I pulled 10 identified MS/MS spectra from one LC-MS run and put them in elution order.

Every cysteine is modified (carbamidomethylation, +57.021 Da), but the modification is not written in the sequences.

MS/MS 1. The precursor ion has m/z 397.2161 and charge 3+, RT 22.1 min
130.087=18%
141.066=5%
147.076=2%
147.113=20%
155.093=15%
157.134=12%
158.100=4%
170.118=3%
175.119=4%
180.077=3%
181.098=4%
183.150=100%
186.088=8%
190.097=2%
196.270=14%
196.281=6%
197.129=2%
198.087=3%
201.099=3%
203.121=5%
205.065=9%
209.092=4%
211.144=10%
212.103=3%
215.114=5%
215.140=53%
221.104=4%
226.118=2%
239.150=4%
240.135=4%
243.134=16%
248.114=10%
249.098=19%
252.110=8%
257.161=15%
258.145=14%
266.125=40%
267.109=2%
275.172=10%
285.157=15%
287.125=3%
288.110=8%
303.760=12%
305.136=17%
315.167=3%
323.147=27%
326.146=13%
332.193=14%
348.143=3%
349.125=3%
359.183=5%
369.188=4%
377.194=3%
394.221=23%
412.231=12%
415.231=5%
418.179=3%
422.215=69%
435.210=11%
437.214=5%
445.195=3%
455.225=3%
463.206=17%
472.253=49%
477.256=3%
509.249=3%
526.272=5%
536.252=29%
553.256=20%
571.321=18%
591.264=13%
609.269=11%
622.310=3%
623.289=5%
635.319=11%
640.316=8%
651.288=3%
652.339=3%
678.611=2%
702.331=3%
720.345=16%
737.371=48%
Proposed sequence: IEPIPNNHQK
How sure: 99%
Modified residues: none
Annotation:
130.087,y1-NH3
147.113,y1
215.140,a2
243.134,b2
257.161,y2-H2O
258.145,y2-NH3
275.172,y2
326.146,int PNN
369.188,y6^2
394.221,y3-H2O
412.231,y3
463.206,int PNNH
509.249,y4-NH3
526.272,y4
591.264,int PNNHQ
623.289,y5-NH3
640.316,y5
720.345,y6-NH3
737.371,y6

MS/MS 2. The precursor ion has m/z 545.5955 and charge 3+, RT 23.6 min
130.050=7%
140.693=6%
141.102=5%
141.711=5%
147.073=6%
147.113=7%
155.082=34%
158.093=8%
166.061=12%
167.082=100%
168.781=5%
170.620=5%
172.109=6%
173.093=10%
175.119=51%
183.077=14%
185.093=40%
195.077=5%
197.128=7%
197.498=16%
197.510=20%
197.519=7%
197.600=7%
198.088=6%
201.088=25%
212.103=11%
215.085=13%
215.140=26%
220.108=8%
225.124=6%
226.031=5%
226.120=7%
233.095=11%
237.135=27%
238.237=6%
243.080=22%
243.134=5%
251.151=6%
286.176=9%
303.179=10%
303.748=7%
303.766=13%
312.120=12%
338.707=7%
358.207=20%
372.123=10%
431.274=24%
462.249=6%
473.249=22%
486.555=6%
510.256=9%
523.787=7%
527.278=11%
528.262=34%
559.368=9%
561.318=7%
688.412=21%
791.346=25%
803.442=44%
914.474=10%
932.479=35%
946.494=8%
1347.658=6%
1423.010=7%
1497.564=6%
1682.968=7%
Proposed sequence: EMEAELEDEKKQR
How sure: 99%
Modified residues: none
Annotation:
158.093,y1-NH3
175.119,y1
233.095,a2
243.080,b2-H2O
303.179,y2
372.123,b3-H2O
431.274,y3
559.368,y4
688.412,y5
803.442,y6
914.474,y7-H2O
932.479,y7

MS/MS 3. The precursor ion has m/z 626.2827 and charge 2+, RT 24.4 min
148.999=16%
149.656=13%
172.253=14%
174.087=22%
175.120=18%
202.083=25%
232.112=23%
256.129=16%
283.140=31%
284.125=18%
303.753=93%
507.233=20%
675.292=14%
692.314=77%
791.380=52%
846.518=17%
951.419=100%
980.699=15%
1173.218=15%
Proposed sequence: NSVCVNAATCR
How sure: 99%
Modified residues: only the fixed ones
Annotation:
174.087,a2
175.120,y1
202.083,b2
283.140,b3-H2O
284.125,b3-NH3
507.233,y4
675.292,y6-NH3
692.314,y6
791.380,y7
951.419,y8

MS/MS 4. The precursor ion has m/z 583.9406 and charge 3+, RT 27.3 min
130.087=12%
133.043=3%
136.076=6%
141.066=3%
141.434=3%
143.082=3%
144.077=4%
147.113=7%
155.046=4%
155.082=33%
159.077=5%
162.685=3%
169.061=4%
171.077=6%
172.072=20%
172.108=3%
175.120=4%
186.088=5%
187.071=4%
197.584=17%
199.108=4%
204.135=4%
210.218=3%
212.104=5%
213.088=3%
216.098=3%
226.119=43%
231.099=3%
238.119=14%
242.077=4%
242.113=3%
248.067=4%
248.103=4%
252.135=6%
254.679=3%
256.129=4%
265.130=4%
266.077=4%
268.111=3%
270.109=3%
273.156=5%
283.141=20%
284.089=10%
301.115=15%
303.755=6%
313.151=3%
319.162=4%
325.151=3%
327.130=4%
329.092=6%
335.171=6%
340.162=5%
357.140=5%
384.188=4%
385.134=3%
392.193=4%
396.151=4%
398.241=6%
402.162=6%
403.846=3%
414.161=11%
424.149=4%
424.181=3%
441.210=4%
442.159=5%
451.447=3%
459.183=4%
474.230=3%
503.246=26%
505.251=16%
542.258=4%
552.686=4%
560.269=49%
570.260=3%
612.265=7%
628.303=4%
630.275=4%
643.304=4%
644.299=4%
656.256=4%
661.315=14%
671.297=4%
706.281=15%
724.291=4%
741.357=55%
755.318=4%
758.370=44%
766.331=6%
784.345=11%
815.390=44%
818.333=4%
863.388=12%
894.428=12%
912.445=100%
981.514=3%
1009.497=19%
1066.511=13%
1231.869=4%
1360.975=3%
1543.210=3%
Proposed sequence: NGETGPQGPPGPTGPSGDK
How sure: 99%
Modified residues: none
Annotation:
130.087,y1-NH3
141.066,int TG-H2O
144.077,a2
147.113,y1
155.046,b2-NH3
155.082,int GP
159.077,int TG
169.061,int GE-H2O
172.072,b2
186.088,int QG
187.071,int GE
199.108,int PT
213.088,int ET-H2O
226.119,int PQ
231.099,int ET
238.119,int TGP-H2O
242.113,int GPS
252.135,int GPP
256.129,int TGP
283.141,int GPQ
284.089,b3-NH3
301.115,b3
313.151,int GPTG
319.162,y3
340.162,int GPQG
357.140,int PSGD
384.188,int TGPQ
385.134,b4-NH3
402.162,b4
442.159,b5-NH3
459.183,b5
503.246,y5
505.251,y11^2
542.258,y6-H2O
560.269,y6
643.304,y7-H2O
661.315,y7
724.291,b8-NH3
758.370,y8
815.390,y9
894.428,y10-H2O
912.445,y10
1009.497,y11
1066.511,y12

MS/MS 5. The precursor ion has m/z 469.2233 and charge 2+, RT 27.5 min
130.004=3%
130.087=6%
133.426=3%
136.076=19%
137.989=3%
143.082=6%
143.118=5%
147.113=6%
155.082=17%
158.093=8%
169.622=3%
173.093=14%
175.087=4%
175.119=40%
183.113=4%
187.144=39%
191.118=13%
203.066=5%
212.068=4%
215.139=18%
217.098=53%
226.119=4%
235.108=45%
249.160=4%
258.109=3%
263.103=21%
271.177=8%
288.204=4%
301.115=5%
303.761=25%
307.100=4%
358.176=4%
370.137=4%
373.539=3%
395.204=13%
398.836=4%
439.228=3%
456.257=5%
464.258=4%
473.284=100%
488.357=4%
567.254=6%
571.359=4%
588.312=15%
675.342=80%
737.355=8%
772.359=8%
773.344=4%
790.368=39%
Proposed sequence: FDSDGQLR
How sure: 99%
Modified residues: none
Annotation:
158.093,y1-NH3
175.119,y1
203.066,int DS
235.108,a2
263.103,b2
271.177,y2-NH3
288.204,y2
301.115,int DGQ
456.257,y4-NH3
473.284,y4
588.312,y5
675.342,y6
772.359,y7-H2O
773.344,y7-NH3
790.368,y7

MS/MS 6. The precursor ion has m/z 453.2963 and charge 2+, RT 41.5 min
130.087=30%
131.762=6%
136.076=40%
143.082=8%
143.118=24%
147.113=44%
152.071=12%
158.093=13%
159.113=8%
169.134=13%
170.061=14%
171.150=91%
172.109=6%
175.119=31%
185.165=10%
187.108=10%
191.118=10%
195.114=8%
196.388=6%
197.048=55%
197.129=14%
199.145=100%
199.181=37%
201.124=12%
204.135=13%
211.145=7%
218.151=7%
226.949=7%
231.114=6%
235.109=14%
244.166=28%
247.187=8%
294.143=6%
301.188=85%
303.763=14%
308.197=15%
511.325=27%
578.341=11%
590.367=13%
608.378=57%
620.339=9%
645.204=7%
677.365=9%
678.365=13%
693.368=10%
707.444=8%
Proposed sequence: VVVPPLPGK
How sure: 99%
Modified residues: none
Annotation:
130.087,y1-NH3
147.113,y1
169.134,int VP-CO
171.150,a2
187.108,y2-NH3
195.114,int PP
197.129,int VP
199.145,b2
204.135,y2
211.145,int PL
301.188,y3
308.197,int PPL
511.325,y5
608.378,y6
707.444,y7

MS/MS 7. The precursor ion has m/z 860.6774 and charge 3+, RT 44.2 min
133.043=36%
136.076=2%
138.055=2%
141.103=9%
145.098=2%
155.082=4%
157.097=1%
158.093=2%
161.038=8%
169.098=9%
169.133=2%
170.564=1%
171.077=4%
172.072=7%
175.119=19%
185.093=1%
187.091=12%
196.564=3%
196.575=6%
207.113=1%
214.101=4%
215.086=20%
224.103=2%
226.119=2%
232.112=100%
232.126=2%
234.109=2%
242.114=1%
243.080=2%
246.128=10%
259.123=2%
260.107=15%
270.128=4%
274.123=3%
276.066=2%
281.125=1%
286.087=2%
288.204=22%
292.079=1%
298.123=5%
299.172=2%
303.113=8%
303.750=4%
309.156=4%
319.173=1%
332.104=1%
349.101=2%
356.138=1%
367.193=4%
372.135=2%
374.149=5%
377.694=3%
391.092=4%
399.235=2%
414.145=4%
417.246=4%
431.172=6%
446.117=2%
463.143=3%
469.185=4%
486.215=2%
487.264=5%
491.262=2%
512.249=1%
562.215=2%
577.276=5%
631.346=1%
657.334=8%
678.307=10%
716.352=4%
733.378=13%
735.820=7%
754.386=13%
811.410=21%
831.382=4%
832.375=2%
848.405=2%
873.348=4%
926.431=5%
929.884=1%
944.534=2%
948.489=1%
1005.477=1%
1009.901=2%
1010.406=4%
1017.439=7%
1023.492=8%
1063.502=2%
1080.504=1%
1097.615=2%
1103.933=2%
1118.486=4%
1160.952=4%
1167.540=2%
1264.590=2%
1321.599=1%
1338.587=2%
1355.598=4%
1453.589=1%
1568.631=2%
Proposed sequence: CVNGMCICDDGYTGEDCRELR
How sure: 99%
Modified residues: only the fixed ones
Annotation:
133.043,a1
136.076,Y immonium
158.093,y1-NH3
172.072,int NG
175.119,y1
232.112,a2
246.128,int CI-CO
260.107,b2
274.123,int CI
276.066,int CD
288.204,y2
292.079,int MC
303.113,int NGM
349.101,int GMC
356.138,b3-H2O
367.193,y5^2
374.149,b3
391.092,int CDD
399.235,y3-H2O
414.145,b4-NH3
417.246,y3
431.172,b4
463.143,int NGMC
562.215,b5
678.307,y11^2
716.352,y5-NH3
733.378,y5
735.820,y12^2
831.382,y6-NH3
848.405,y6
873.348,y14^2
929.884,y15^2
1009.901,y16^2
1010.406,y16^2 iso1
1017.439,y8-NH3
1103.933,y18^2
1118.486,y9-NH3
1160.952,y19^2
1338.587,y11-NH3
1355.598,y11
1453.589,y12-NH3
1568.631,y13-NH3

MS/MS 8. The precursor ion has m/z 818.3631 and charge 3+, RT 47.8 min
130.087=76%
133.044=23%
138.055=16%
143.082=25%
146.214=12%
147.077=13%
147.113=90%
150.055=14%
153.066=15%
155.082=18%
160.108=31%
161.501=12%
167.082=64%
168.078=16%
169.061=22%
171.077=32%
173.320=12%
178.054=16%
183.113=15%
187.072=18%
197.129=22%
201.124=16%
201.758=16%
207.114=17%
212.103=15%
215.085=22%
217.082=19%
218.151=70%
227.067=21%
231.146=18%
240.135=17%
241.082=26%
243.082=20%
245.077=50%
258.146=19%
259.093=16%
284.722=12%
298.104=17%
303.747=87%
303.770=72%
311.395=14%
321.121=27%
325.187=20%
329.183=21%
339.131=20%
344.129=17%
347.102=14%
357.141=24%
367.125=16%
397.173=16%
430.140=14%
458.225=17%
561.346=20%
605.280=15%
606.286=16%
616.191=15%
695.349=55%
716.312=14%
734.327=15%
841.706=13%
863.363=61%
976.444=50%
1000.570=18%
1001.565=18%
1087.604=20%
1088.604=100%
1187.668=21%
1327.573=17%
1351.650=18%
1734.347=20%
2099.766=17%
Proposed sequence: (pyro)-QMEDEKNSFKEQLEEEEEAK
How sure: 90%
Modified residues: cyclisation to pyroglutamate on the N-terminus
Annotation:
130.087,y1-NH3
147.113,y1
201.124,y2-NH3
215.085,a2
218.151,y2
243.082,b2
329.183,y3-H2O
344.129,a3
458.225,y4-H2O
605.280,y5
616.191,b5
716.312,y6-H2O
734.327,y6
863.363,y7
976.444,y8

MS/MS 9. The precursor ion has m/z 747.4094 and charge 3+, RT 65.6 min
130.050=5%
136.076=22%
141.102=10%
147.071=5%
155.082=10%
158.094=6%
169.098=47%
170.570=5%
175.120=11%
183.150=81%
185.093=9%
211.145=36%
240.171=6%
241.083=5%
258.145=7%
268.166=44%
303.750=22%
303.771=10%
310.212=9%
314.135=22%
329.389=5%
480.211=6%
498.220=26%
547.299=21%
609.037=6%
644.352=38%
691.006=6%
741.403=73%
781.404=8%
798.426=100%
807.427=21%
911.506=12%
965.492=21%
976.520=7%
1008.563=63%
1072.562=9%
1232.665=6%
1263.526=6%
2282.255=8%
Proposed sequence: ASPSPTDPIVPAVPIGPPPAGFR
How sure: 90%
Modified residues: none
Annotation:
141.102,int PA-CO
155.082,int GP
158.094,y1-NH3
169.098,int PA
175.120,y1
183.150,int PI-CO
185.093,int SP
211.145,int PI
268.166,int VPA
310.212,int PIV
314.135,int PTD
498.220,int PSPTD
547.299,y5
644.352,y6
741.403,y7
781.404,y8-NH3
798.426,y8
911.506,y9
965.492,b10
1008.563,y10
1232.665,b13

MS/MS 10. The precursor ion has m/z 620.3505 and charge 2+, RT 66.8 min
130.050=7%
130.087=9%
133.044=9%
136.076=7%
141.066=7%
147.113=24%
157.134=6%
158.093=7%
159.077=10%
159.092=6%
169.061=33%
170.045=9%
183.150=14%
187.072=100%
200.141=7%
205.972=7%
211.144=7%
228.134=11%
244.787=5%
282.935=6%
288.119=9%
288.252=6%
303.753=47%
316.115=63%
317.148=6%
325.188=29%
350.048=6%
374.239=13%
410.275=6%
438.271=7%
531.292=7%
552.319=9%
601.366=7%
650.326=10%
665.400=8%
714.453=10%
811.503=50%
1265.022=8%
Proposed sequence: (ac)-SGELPLNINIK
How sure: 99%
Modified residues: acetylation on the N-terminus
Annotation:
130.050,b1
130.087,y1-NH3
147.113,y1
159.077,a2
169.061,b2-H2O
183.150,int LP-CO
187.072,b2
200.141,int LN-CO
211.144,int LP
228.134,int LN
288.119,a3
316.115,b3
325.188,int PLN
374.239,y3
438.271,int LPLN
552.319,int PLNIN
601.366,y5
665.400,int PLNINI
714.453,y6
811.503,y7

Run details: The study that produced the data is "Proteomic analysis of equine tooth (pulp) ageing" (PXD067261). Sampled organism(s): Equus caballus. Label-free proteomics of horse cheek tooth dental pulp to characterise protein changes with ageing and dental disease. Teeth came from mature adult, old healthy and diseased (apical infection) horses, with old healthy teeth as age-matched controls for disease. Recorded for this sample: material: dental pulp of cheek tooth; extract: guanidine hydrochloride extract. Peptides were generated by digestion with trypsin. Instrument used: Q Exactive HF.